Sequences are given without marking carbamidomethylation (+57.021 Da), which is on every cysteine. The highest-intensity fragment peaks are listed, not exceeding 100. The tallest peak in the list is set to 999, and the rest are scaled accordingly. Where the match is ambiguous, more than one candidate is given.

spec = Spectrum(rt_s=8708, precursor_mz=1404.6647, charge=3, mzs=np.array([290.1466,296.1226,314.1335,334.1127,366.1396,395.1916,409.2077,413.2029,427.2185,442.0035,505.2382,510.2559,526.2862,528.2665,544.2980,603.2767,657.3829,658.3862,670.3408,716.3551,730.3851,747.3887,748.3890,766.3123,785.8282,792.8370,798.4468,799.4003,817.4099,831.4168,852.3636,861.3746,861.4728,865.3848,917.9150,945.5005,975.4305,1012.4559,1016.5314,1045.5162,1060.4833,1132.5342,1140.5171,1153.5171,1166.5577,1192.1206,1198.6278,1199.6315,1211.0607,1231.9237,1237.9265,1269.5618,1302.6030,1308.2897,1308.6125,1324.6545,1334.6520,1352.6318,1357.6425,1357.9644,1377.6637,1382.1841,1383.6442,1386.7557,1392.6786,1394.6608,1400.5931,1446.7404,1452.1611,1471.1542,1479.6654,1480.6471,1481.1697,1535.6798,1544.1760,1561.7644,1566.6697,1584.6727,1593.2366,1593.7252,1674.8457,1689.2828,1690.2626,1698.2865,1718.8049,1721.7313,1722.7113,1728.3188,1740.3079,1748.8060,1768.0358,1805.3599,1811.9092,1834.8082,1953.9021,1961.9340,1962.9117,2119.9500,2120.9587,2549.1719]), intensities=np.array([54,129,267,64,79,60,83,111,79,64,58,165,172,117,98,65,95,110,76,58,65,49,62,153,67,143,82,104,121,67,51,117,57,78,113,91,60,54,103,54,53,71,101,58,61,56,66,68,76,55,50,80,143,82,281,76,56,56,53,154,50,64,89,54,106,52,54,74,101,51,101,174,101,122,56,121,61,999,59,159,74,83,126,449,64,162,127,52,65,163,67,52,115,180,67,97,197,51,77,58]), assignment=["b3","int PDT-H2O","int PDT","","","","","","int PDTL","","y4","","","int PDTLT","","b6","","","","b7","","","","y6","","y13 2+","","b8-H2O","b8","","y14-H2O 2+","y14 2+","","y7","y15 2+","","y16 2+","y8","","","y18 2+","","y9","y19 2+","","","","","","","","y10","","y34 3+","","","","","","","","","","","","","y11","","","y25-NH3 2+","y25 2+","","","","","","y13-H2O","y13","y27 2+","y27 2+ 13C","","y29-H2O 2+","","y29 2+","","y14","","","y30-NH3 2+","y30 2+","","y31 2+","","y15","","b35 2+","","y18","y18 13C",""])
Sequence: AAFPDTLTPIVQGHTDELWGLDIHPSMEQFVTCSQDR (99%)
Mods: only the fixed ones
Chemical formula: C185H279N49O60S2
Calculated monoisotopic mass: 4210.9728 Da
Precursor mass error: -0.1 ppm
Matched intensity: 49%
Bond coverage: 20 of 36
Protein: EMAP like 2 (EML2, A0A671WED7)
Observed mass: 4210.972 Da
Residues whose order the peaks leave open: A1-F3, P4-T6, P9-I10, V11-Q12, G13-L18, G20-L21, P25-S26, T32-C33, S34-Q35, D36-R37

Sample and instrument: Source organism: Sparus aurata. Conditions of this sample: material: skin mucus; treatment: hypoxia. Proteins were cut into peptides with trypsin. MS used: Q Exactive.